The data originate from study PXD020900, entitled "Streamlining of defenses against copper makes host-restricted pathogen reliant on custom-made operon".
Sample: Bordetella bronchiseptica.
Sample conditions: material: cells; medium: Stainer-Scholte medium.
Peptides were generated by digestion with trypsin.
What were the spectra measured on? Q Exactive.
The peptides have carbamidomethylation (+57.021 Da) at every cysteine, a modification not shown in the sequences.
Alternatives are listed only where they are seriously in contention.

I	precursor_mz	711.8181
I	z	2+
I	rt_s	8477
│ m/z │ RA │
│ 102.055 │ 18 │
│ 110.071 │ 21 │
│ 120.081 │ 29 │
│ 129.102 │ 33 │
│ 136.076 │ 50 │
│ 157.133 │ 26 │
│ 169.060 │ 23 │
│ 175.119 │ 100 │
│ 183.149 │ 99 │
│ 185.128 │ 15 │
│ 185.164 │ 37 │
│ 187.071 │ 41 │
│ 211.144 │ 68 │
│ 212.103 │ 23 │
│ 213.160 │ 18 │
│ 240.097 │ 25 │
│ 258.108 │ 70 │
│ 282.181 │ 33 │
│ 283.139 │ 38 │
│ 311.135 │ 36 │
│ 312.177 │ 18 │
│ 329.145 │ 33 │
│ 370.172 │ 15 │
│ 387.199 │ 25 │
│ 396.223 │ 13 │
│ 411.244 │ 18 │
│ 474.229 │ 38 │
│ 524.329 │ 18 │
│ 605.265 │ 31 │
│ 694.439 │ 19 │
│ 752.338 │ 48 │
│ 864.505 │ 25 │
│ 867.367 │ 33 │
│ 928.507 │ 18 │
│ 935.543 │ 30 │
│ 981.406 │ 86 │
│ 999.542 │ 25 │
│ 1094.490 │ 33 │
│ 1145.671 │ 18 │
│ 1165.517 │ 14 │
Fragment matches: 102.055 a1, 120.081 imm F, 157.133 int(AI-28), 169.060 b2-18, 175.119 y1, 185.128 int(AI), 187.071 b2, 240.097 b3-18, 258.108 b3, 311.135 b4-18, 329.145 b4, 370.172 y3-17, 387.199 y3, 474.229 y4, 605.265 y5, 752.338 y6, 867.367 y7, 981.406 y8, 1094.490 y9, 1165.517 y10
Leading candidate: EGAAINDFMSPDR [99%]
PTMs: none | Elemental formula: C59H91N17O22S | Calculated mass: 1421.6245 Da | Mass error: -2.0 ppm | Intensity explained: 54% | Bond coverage: 10 of 12 | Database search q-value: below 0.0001 | Protein's organism: Bordetella bronchiseptica | Order not fixed by the main ion series: E1-G2, P11-D12
Likely also present: VLPLASM(+15.99)AVLVHR, 2+, precursor 711.42. Ions: 213.160 b2, 312.177 y2, 411.244 y3, 524.329 y4, 928.507 y8, 999.542 y9